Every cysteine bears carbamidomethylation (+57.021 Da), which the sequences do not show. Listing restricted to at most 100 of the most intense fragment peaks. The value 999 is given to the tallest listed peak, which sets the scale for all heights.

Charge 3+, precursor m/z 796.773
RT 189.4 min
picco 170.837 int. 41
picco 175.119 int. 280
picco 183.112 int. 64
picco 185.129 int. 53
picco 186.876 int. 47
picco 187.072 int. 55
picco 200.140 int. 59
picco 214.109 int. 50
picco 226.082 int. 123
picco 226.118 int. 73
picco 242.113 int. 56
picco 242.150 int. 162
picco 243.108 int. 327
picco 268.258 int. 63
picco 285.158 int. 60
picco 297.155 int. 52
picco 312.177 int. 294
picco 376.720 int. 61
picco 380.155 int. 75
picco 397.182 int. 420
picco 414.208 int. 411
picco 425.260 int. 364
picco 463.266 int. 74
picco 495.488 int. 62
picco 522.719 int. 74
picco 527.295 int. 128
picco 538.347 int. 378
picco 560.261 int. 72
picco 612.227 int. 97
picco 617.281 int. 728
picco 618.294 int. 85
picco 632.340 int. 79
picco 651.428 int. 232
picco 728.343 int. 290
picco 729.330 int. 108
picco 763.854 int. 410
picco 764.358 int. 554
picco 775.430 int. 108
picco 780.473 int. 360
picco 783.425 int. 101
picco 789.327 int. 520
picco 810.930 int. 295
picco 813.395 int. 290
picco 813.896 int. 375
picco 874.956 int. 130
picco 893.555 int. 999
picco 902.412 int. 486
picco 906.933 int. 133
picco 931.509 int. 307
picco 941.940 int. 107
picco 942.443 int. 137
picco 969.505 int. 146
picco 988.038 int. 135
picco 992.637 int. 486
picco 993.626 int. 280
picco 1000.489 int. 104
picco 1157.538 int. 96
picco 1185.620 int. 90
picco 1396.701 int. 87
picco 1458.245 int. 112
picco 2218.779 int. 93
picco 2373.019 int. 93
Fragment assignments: y1 at 175.119 | y2 at 312.177 | y3 at 425.260 | y4 at 538.347 | y5 at 651.428 | y6 at 780.473 | y7 at 893.555 | y8 at 992.637 | y13++ at 775.430 | y14++ at 810.930 | y15++ at 874.956 | y16++ at 931.509 | y17++ at 988.038 | b3 at 414.208 | b4 at 527.295 | b12 at 1396.701 | b3-NH3 at 397.182 | int(GE) at 187.072 | int(LQ) at 242.150 | int(NQ) at 243.108
Candidate sequences:
* (carb)-NQKLLQAGEENQVLELLIHR	low, 55%
* NQK(carb)LLQAGEENQVLELLIHR	low, 45%
Protein: Mediator of RNA polymerase II transcription subunit 4 (MED4, Q9NPJ6)
Species: Homo sapiens
Observed mass: 2387.297 Da

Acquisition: The sample under study is from Homo sapiens. The sample: strain: LoVo. Protein cleavage by trypsin. Fragmented by HCD.